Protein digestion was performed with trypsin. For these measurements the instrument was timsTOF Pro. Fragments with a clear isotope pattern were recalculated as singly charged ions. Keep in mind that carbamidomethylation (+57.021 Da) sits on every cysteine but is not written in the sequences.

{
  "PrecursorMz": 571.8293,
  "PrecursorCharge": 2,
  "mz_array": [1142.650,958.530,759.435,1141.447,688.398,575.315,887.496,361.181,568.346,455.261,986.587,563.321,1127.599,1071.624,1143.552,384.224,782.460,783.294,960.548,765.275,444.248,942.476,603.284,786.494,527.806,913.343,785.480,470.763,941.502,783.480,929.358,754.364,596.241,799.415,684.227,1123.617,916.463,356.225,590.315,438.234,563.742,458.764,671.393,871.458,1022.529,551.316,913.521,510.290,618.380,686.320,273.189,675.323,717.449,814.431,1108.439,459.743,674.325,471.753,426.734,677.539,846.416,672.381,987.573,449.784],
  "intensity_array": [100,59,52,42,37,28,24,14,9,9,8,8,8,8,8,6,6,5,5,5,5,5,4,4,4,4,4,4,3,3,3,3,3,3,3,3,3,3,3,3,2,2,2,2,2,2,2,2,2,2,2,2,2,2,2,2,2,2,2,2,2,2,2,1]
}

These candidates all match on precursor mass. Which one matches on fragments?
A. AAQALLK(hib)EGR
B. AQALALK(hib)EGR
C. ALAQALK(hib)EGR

Option: C; peptide: ALAQALK(hib)EGR.

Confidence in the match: fairly confident
What each peak is:
m/z 361.181: y3
m/z 575.315: y4
m/z 688.398: y5
m/z 759.435: y6
m/z 887.496: y7
m/z 444.248: y7++
m/z 958.530: y8
m/z 1071.624: y9
m/z 384.224: b4
m/z 455.261: b5
m/z 568.346: b6
m/z 941.502: y8-NH3
m/z 470.763: y8-H2O++
m/z 438.234: b5-NH3
m/z 551.316: b6-NH3
m/z 563.321: precursor-NH3++
m/z 1142.650: precursor